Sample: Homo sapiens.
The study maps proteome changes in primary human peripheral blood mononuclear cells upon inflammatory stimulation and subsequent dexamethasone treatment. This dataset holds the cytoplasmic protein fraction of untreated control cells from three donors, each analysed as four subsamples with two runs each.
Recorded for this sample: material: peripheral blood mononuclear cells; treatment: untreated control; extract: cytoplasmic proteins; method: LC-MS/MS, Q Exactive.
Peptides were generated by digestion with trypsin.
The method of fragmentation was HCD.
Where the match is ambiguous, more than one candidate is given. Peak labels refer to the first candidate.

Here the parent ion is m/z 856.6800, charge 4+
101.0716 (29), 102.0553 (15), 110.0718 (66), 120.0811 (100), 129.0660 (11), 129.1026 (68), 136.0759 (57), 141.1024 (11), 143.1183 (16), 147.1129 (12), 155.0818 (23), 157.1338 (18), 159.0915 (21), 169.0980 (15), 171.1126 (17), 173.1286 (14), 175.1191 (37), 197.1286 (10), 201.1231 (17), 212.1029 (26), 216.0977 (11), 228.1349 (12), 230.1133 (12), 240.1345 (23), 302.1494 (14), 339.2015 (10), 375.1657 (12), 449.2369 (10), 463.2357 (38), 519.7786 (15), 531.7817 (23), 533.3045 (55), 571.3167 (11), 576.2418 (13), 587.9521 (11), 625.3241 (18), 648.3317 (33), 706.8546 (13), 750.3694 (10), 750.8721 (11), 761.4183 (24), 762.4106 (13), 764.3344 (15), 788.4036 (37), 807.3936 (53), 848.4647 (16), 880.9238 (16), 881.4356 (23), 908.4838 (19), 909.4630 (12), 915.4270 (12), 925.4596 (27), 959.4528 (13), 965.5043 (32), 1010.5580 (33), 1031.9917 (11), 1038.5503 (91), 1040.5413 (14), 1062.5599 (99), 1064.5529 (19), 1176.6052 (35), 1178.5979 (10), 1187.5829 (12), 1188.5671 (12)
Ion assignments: 101.0716 [immonium Q], 110.0718 [immonium H], 120.0811 [immonium F], 136.0759 [immonium Y], 141.1024 [internal-PA-CO], 155.0818 [internal-PG], 169.0980 [internal-PA], 175.1191 [y1], 212.1029 [internal-PN], 216.0977 [internal-SQ], 228.1349 [internal-IN], 302.1494 [internal-PGF], 375.1657 [internal-PNY], 463.2357 [b9²⁺], 519.7786 [b10²⁺], 531.7817 [y10²⁺], 533.3045 [y5], 576.2418 [internal-PNYSN], 625.3241 [b12²⁺], 648.3317 [y6], 706.8546 [b13²⁺], 750.3694 [b14²⁺], 750.8721 [b14²⁺+i], 761.4183 [y7], 788.4036 [b8], 807.3936 [b15²⁺], 880.9238 [b16²⁺], 908.4838 [y8], 925.4596 [b9], 959.4528 [b18-NH3²⁺], 965.5043 [y9], 1010.5580 [a10], 1031.9917 [b19²⁺], 1038.5503 [b10], 1062.5599 [y10], 1176.6052 [y11]
Best hit: ARPASSFAHIPNYSNFSSQAINPGFLDSGTIR with an M+1 precursor (0.90)
Chemical formula: C152H228N44O47
Monoisotopic mass: 3421.6804 Da
Share of listed intensity explained: 71%
Source protein: Tyrosine-protein kinase Fgr (FGR, P09769)
Residues: 41-72
Taxon: Homo sapiens
Neutral mass: 3422.691 Da (M+1 peak)
Order not fixed by the main ion series: A1-A8, P11-N12, S17-Q19, A20-I21, S28-I31